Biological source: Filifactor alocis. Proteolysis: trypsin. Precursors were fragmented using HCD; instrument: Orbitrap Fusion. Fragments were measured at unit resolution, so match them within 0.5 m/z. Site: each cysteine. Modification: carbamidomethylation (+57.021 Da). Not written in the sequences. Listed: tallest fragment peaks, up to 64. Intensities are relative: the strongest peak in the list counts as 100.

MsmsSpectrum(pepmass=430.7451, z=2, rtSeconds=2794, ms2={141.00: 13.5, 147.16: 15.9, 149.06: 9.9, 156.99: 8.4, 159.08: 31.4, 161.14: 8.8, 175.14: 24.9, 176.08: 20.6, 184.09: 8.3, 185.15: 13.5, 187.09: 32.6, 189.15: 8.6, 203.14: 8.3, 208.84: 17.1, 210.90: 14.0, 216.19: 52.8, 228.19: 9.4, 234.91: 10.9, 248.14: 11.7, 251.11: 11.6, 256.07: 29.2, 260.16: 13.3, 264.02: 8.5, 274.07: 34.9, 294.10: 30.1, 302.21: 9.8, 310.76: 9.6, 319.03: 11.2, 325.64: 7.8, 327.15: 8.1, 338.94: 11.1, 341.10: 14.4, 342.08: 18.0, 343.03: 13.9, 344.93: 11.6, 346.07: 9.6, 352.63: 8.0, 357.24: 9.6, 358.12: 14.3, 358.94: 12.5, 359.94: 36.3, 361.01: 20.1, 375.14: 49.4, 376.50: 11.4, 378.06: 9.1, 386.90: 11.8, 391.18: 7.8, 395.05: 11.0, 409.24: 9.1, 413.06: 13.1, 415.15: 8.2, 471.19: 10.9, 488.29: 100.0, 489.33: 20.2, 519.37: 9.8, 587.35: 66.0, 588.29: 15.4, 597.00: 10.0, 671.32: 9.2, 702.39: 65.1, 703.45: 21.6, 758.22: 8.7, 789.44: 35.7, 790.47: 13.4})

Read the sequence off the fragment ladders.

The neutral mass calculated from the precursor m/z 430.7451 and charge 2+ is 859.476 Da.

y ladder, read from the C-terminal end, beginning with water plus a proton (19.018):
y1 175.14: +156.12 = R
y3 375.14: +200.00 = a gap that fits A + E, or L/I + S, or T + V (order open)
y4 488.29: +113.15 = L/I
y5 587.35: +99.06 = V
y6 702.39: +115.04 = D
y7 789.44: +87.05 = S
Delta mass, final y ion to intact peptide (MH+): 71.04 = A

In the b series, reading runs from the N-terminus and begins at a proton (1.007):
b2 159.08: +158.07 = a gap that fits A + S, or G + T (order open)
b3 274.07: +114.99 = D

Partial sequence: ASDVL<gap 200.00>R. Any L could be I.

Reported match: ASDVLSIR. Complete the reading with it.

200.00 Da is SI, whose residues add up to 200.116.
The peptide's calculated mass is 859.476 Da.

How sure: high
Fragment annotation: 175.14 = y1 +R | 375.14 = y3 +SI | 488.29 = y4 +L | 587.35 = y5 +V | 294.10 = y5++ | 702.39 = y6 +D | 789.44 = y7 +S | 159.08 = b2 +AS | 274.07 = b3 +D | 357.24 = y3-H2O | 141.00 = b2-H2O | 256.07 = b3-H2O | 489.33 = y4 iso1 | 588.29 = y5 iso1 | 703.45 = y6 iso1 | 790.47 = y7 iso1